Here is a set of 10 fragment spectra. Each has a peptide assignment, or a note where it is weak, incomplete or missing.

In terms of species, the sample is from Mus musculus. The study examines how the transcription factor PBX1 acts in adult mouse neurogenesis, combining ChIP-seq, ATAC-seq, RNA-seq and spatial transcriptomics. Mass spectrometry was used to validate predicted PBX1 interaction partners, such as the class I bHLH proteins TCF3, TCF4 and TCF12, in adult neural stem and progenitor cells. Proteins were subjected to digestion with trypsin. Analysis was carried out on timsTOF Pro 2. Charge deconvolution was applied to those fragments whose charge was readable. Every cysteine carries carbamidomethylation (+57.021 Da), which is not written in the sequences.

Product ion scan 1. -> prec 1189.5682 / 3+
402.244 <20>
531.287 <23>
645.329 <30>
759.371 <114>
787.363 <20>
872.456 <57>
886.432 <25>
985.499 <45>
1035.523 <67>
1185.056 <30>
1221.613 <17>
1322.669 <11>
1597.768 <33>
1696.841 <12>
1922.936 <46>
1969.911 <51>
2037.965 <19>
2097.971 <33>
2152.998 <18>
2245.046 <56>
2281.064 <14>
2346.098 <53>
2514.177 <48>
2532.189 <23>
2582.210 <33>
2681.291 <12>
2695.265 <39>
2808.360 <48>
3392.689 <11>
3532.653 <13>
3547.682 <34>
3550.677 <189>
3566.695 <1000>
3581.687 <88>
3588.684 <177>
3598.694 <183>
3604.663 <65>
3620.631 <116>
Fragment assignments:
402.244: y3 +QVR
531.287: y4 +E
645.329: y5 +N
759.371: y6 +N
872.456: y7 +I
1035.523: y8 +Y
1221.613: y9 +W
1322.669: y10 +T
1597.768: y12 +QF
1696.841: y13 +V
1922.936: y15 +PE
2037.965: y16 +D
2152.998: y17 +D
2281.064: y18 +Q
2582.210: y21 +DVS
2681.291: y22 +V
787.363: b7
886.432: b8 +V
985.499: b9 +V
1969.911: b18
2097.971: b19 +Q
2245.046: b20 +F
2346.098: b21 +T
2532.189: b22 +W
2695.265: b23 +Y
2808.360: b24 +I
2514.177: b22-H2O
3566.695: p
Interpretation: TPEVTCVVVDVSQDDPEVQFTWYINNEQVR (99%)
Mods: only the fixed ones | Order taken from the database: T1-V7, D10-S12, P16-E17, Q28-R30

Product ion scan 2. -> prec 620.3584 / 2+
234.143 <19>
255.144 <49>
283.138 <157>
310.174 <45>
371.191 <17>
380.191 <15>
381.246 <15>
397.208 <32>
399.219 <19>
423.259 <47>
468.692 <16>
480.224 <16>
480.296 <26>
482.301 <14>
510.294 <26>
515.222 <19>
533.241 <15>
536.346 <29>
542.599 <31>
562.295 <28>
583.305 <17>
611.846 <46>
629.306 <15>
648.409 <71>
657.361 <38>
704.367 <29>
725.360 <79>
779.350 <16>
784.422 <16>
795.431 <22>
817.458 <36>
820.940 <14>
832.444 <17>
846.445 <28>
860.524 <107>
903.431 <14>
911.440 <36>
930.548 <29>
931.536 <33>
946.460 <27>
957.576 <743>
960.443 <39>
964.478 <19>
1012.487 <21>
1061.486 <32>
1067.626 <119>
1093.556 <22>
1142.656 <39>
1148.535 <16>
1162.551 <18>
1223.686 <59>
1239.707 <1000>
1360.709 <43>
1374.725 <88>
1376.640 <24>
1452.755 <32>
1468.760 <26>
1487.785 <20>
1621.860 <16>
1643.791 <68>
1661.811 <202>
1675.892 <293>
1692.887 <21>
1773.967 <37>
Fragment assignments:
310.174: y2 +YK
423.259: y3 +L
510.294: y4 +S
657.361: y5 +F
817.458: b7
930.548: b8 +L
611.846: p-NH3++
1239.707: p
Interpretation: VVDRIFSLYK (65%)

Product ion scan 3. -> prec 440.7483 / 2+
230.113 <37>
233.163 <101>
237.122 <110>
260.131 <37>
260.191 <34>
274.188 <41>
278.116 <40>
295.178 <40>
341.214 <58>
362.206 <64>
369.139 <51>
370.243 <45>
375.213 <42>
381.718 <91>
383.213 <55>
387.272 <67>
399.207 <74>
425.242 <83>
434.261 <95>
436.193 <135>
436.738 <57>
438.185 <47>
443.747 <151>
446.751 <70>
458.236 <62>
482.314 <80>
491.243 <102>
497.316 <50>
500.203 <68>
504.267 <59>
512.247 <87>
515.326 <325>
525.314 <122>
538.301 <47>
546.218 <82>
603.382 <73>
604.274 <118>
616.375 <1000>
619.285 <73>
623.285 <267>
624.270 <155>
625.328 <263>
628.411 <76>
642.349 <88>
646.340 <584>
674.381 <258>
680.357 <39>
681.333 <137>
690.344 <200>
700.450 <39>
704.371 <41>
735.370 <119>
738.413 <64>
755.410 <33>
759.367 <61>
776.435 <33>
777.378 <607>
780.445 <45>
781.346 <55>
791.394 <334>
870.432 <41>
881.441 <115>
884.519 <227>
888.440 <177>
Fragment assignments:
274.188: y2 +VR
387.272: y3 +L
515.326: y4 +Q
616.375: y5 +T
370.243: y3-NH3
497.316: y4-H2O
381.718: y6-NH3++
237.122: a2
Interpretation: TYTQLVR (70%)

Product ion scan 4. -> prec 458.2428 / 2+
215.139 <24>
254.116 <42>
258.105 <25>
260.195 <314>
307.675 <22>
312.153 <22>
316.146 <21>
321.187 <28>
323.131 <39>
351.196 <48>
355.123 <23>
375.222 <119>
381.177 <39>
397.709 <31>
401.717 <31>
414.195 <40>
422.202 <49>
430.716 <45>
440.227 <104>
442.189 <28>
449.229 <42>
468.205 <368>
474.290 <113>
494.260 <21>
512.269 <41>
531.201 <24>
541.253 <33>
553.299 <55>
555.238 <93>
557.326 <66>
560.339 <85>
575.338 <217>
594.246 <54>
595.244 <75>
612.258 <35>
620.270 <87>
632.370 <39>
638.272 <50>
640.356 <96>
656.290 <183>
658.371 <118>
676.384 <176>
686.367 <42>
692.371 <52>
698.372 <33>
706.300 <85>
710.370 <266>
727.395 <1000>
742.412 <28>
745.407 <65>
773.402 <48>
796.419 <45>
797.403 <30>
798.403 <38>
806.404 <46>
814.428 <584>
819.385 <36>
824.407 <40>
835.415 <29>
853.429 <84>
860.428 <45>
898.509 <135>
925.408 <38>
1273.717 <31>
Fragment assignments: none
Interpretation: unknown

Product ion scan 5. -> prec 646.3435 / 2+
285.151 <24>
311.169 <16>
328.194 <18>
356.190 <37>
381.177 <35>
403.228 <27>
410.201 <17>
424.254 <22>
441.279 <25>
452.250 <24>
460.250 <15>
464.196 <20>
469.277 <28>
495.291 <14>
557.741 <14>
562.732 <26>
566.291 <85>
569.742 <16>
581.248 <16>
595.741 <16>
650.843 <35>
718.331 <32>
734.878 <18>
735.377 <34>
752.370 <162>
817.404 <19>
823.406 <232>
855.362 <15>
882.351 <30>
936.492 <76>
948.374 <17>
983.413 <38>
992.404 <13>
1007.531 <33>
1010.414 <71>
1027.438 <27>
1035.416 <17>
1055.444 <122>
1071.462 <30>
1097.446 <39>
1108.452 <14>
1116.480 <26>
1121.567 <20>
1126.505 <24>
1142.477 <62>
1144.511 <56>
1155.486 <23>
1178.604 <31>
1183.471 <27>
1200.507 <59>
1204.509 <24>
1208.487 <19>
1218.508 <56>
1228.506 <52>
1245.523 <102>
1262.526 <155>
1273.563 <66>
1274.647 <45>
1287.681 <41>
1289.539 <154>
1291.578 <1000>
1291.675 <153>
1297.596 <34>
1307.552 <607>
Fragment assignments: none
Interpretation: none found

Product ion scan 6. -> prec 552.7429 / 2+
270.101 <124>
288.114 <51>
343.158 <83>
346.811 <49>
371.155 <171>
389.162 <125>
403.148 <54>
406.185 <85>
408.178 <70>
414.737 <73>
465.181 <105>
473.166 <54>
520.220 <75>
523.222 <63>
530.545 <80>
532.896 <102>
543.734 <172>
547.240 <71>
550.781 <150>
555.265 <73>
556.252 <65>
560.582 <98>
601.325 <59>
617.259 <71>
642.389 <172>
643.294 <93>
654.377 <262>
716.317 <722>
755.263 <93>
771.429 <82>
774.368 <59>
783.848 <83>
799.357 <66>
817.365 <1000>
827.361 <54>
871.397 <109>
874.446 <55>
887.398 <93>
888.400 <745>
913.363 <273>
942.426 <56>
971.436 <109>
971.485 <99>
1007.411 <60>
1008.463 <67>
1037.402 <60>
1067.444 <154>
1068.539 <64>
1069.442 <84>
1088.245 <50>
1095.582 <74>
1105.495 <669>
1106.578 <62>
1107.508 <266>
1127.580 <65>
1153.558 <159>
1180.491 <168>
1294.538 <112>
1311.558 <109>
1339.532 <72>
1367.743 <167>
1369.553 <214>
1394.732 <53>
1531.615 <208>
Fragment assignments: none
Interpretation: none found

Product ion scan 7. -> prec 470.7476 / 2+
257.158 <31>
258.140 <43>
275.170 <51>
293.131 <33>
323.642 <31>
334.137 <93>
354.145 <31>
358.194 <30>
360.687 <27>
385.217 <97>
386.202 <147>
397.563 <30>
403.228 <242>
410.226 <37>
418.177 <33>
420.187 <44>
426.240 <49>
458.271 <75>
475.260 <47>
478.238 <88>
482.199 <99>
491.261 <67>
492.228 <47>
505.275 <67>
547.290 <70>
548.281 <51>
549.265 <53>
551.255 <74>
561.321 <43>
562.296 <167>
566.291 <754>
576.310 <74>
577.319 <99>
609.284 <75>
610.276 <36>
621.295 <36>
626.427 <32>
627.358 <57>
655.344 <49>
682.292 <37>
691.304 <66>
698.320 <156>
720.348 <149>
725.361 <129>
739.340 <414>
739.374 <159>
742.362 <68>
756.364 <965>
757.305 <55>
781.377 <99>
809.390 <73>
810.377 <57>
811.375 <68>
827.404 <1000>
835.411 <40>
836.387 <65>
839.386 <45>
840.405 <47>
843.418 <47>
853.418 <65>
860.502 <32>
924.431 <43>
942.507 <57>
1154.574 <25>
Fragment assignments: none
Interpretation: no peptide assigned

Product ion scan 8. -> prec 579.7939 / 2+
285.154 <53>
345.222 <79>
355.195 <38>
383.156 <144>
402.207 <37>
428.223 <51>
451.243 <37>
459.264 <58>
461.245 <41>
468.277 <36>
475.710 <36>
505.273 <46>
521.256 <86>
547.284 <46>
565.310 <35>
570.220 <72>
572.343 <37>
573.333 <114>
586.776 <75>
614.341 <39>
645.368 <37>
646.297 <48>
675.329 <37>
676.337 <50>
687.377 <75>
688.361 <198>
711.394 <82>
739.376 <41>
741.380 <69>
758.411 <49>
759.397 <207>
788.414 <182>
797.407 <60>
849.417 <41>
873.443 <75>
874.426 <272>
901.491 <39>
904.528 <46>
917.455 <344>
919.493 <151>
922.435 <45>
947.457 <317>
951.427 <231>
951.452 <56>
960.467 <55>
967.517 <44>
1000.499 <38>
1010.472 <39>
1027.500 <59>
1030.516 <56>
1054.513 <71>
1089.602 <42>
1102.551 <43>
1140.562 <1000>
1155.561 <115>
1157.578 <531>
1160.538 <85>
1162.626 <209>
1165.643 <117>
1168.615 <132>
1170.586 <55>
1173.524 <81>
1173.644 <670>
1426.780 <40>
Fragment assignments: none
Interpretation: no reliable match

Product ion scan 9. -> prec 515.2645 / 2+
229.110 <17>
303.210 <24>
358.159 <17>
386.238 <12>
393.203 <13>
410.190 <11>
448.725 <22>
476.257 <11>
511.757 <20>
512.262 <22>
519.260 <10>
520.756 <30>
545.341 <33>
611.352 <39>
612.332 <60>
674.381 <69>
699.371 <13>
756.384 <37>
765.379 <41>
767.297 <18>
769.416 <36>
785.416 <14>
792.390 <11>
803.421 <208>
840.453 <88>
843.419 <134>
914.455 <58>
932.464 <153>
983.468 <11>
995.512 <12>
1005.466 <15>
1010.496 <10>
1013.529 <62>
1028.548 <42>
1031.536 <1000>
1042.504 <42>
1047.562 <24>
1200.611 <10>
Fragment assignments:
386.238: y4
612.332: y6 +PE
756.384: y8 +GS
843.419: y9 +S
Interpretation: SVSGSPEPAAK (90%)
Mods: none | Order taken from the database: S1-V2, G4-S5, P6-E7, P8-K11

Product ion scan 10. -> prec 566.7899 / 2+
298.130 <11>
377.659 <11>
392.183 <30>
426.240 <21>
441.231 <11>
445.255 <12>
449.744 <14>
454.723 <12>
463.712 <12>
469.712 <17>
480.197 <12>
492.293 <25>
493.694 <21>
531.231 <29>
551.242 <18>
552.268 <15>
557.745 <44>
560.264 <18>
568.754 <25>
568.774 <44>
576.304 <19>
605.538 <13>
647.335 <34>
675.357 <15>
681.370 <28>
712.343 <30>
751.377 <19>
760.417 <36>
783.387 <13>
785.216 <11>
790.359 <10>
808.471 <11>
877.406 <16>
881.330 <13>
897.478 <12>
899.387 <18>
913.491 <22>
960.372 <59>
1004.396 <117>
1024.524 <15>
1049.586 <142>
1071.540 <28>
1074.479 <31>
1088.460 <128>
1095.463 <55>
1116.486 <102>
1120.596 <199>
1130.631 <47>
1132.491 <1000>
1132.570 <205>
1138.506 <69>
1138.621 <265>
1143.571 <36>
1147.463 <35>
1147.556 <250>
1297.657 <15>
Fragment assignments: none
Interpretation: not identified